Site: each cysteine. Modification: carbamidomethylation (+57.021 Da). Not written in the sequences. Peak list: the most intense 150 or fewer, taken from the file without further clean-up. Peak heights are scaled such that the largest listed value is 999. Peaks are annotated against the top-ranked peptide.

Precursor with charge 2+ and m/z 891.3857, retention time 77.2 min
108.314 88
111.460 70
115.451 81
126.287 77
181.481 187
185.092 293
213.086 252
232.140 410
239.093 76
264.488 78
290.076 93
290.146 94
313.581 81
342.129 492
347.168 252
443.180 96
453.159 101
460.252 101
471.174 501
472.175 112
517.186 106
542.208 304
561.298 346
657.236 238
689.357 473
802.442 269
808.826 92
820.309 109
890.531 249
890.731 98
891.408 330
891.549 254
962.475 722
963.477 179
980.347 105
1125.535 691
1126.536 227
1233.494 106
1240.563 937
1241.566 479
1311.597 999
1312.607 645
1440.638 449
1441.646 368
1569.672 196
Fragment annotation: 232.140 -> y2, 347.168 -> y3, 460.252 -> y4, 561.298 -> y5, 689.357 -> y6, 802.442 -> y7, 962.475 -> y8, 1125.535 -> y9, 1240.563 -> y10, 1311.597 -> y11, 1440.638 -> y12, 1569.672 -> y13, 213.086 -> b2, 342.129 -> b3, 471.174 -> b4, 542.208 -> b5, 657.236 -> b6, 453.159 -> b4-H2O, 185.092 -> a2, 443.180 -> a4, 472.175 -> b4 13C, 963.477 -> y8 13C, 1126.536 -> y9 13C, 1241.566 -> y10 13C, 1312.607 -> y11 13C, 1441.646 -> y12 13C
ID: DPEEADYCIQTLDGR
Reliability: 0.99
Alternative assignments: -
Formula: C73H112N20O30S
Monoisotopic mass: 1780.7574 Da
Matched intensity: 81%
Bond coverage: 12 of 14
Protein: 17S U2 SnRNP complex component HTATSF1 (HTATSF1, O43719)
Species: Homo sapiens
Observed mass: 1780.757 Da

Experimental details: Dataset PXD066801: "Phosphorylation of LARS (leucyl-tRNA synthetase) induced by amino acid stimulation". The biological source of the sample is Homo sapiens. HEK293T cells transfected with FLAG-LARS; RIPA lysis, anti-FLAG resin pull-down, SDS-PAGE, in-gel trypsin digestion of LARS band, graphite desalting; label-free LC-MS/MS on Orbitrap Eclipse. Recorded for this sample: strain: HEK293T; material: cells; genotype: overexpression of FLAG-tagged LARS; extract: anti-FLAG affinity purification, in-gel digest of LARS band. Digestion enzyme: trypsin. Instrument = Orbitrap Eclipse.